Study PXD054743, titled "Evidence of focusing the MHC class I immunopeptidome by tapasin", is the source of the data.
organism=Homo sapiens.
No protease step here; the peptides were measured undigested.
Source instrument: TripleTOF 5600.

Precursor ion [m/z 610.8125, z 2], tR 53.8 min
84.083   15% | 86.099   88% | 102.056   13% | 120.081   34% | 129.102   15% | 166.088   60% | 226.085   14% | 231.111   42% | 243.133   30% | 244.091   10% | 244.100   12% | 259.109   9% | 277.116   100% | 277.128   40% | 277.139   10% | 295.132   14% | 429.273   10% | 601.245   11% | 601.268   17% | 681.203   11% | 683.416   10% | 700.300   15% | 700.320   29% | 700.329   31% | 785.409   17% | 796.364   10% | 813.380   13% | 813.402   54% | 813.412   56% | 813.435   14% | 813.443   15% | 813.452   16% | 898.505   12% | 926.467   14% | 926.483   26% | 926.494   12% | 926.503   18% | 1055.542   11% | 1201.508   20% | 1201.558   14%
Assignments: 84.083 (K-NH3 immonium), 86.099 (L/I immonium), 102.056 (E immonium), 120.081 (F immonium), 166.088 (y1), 226.085 (b2-H2O), 243.133 (internal-IE), 244.091 (b2), 277.116 (y2-H2O), 295.132 (y2), 601.268 (b5), 700.329 (b6), 785.409 (a7), 796.364 (b7-NH3), 813.412 (b7), 898.505 (a8), 926.494 (b8), 1055.542 (b9)
Assignment: NENKDVLIEF
Certainty: near certain, 99%
Close rivals: -
Chemical formula: C54H85N13O19
Calculated monoisotopic mass: 1219.6085 Da
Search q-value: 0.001
From protein: Protein disulfide-isomerase A3 (PDIA3, P30101)
Protein positions: 392-401
Protein's organism: Homo sapiens
Measured neutral mass: 1219.610 Da
Order not fixed by the main ion series: N1-E2, N3-D5